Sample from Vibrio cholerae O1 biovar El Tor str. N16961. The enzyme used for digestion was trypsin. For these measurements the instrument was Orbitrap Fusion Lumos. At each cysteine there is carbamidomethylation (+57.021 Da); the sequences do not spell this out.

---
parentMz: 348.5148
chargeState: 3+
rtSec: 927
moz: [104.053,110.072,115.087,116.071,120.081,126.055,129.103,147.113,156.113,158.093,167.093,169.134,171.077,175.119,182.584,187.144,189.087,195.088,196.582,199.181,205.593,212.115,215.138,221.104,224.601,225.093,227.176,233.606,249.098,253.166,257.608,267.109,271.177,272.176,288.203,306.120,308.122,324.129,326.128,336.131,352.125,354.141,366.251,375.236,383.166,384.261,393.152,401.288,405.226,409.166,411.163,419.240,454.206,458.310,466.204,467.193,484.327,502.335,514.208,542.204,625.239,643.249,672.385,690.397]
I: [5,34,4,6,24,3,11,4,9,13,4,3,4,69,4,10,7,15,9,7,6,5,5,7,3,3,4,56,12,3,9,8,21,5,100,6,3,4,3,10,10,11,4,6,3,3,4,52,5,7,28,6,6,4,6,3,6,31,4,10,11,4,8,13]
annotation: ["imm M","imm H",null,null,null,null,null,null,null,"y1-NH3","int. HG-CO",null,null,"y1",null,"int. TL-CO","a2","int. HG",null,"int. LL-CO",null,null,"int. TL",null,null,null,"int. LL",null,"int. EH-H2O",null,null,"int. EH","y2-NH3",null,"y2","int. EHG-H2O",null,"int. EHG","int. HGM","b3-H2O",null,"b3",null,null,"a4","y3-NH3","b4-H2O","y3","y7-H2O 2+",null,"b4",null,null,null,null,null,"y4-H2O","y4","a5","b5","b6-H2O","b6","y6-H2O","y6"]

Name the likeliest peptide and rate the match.
SEHGMTLLR
Conf.: firm, 99%
Not ruled out: none close